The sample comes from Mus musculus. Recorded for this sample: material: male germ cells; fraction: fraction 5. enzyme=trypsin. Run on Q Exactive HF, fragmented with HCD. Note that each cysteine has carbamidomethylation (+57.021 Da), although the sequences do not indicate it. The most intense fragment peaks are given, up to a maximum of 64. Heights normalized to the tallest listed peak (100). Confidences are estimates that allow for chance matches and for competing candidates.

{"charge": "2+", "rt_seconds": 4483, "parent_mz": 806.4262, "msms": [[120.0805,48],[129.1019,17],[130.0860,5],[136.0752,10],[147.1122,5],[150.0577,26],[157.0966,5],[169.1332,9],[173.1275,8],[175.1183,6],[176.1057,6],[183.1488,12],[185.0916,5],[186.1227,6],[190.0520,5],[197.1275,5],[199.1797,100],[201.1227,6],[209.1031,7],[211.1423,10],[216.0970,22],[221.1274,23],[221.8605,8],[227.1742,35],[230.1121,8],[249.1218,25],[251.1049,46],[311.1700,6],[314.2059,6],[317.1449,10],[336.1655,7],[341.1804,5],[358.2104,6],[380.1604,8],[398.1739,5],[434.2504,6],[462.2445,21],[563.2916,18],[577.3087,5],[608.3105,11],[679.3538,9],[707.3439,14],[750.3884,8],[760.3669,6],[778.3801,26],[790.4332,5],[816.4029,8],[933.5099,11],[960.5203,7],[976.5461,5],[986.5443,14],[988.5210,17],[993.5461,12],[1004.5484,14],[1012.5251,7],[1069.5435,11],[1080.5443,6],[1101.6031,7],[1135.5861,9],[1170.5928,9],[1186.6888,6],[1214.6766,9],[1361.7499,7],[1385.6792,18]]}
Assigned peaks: 120.0805 is immonium F, 150.0577 is y1, 169.1332 is int PV-CO, 173.1275 is int IS-CO, 183.1488 is int PI-CO, 197.1275 is int PV, 199.1797 is a2, 201.1227 is int IS, 209.1031 is int HA, 211.1423 is int PI, 216.0970 is int SQ, 221.1274 is int FT-CO, 227.1742 is b2, 230.1121 is int QT, 249.1218 is int FT, 251.1049 is y2, 314.2059 is b3, 317.1449 is int SQT, 358.2104 is int PIF, 380.1604 is y3-H2O, 398.1739 is y3, 608.3105 is y5, 816.4029 is y7, 933.5099 is b9, 986.5443 is b10-H2O, 1004.5484 is b10, 1012.5251 is y9, 1069.5435 is y10, 1101.6031 is b11, 1170.5928 is y11, 1186.6888 is a12, 1214.6766 is b12, 1361.7499 is b13, 1385.6792 is y13
Suggested sequence: LISQTGPVHAPIFTM
Certainty: 0.99
Lower-ranked matches: nothing close
Modifications: none
Precursor error: -6.9 ppm
Intensity explained: 67%
Bond coverage: 12 of 14
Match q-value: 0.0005